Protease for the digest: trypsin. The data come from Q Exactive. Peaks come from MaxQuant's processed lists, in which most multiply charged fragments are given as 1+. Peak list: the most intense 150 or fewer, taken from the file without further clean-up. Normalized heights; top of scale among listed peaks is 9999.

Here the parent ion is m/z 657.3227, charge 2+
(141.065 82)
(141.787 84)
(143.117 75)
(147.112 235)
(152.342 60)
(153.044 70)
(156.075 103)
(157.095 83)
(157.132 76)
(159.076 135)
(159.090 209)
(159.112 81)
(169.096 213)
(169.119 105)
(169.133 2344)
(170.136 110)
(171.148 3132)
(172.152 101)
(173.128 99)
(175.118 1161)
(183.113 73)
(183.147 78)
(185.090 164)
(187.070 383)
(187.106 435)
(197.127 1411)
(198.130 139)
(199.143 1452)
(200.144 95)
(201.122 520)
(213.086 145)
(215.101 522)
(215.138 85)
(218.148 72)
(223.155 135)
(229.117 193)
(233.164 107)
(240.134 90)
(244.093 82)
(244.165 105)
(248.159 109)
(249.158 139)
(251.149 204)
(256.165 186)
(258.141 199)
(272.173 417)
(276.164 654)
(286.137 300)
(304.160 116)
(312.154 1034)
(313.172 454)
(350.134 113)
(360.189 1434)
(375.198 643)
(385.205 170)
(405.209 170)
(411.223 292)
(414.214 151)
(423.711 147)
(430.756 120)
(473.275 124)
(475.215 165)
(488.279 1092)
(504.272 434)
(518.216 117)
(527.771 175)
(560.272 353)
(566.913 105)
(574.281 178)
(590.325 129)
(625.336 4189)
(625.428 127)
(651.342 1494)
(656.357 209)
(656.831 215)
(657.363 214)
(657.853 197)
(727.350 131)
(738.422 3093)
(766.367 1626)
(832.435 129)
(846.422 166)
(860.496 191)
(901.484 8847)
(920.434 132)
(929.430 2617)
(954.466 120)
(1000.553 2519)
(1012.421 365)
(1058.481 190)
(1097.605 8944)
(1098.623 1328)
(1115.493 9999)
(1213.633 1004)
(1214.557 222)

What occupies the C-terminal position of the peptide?
R (arginine).

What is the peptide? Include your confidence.
VVGEYDFVETR [0.99]

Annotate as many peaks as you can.
mz,ion
1115.49,y9
171.15,a2
929.43,y7
766.37,y6
651.34,y5
199.14,b2
175.12,y1
276.16,y2
504.27,y4
286.14,internal VGE
1214.56,y10
1058.48,y8
256.17,b3
385.21,b4
405.21,y3
350.13,internal GEY
172.15,a2 M+1

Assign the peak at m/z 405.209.
mz=405.209; ion=y3; description=the last 3 residues (ETR), charge 1+

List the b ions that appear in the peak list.
b2, b3 and b4.

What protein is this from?
Puromycin-sensitive aminopeptidase-like protein (NPEPPSL1, A6NEC2), residues 249 to 259; the same sequence is also encoded elsewhere (other genes: 1).